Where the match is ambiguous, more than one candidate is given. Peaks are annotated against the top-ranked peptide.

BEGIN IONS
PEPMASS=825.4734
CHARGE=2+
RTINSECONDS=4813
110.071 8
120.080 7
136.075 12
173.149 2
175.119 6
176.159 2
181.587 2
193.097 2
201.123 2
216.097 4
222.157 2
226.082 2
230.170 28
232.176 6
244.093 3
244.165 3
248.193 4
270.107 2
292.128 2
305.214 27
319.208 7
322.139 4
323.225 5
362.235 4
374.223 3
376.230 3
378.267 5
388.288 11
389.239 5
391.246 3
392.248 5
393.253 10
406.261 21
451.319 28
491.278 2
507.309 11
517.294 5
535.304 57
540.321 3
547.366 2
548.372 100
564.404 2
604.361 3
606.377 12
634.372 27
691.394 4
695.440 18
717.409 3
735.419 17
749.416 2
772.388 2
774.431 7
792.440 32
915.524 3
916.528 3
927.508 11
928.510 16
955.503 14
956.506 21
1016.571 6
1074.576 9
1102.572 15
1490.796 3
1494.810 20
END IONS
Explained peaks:
m/z 451.319: y1
m/z 548.372: y2
m/z 695.440: y3
m/z 915.524: y5
m/z 1016.571: y6
m/z 406.261: b1
m/z 535.304: b2
m/z 634.372: b3
m/z 735.419: b4
m/z 792.440: b5
m/z 955.503: b6
m/z 1102.572: b7
m/z 517.294: b2-H2O
m/z 717.409: b4-H2O
m/z 774.431: b5-H2O
m/z 378.267: a1
m/z 507.309: a2
m/z 606.377: a3
m/z 927.508: a6
m/z 1074.576: a7
m/z 201.123: internal-VT
m/z 322.139: internal-TGY
m/z 120.080: immonium F
m/z 136.075: immonium Y
m/z 305.214: cleaved tag
m/z 916.528: y5 isotope
Best hit: [TMTpro]-TEVTGYFPK[TMTpro]
Chance of being right: 99%
Mods: a TMTpro tag on the N-terminus and a TMTpro tag on K9 | Chemical formula: C65[13C]14H122N12[15N]4O21 | Calculated monoisotopic mass: 1648.9322 Da | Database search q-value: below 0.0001 | Protein's organism: Mus musculus | Measured neutral mass: 1648.932 Da | Order not shown by the fragments: none

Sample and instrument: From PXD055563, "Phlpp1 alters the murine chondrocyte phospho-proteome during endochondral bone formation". This sample is of Mus musculus origin. The sample: material: chondrocytes; extract: total protein (unenriched); fraction: 09. Digestion was done with trypsin. The experiment used Orbitrap Fusion Lumos as its mass spectrometer.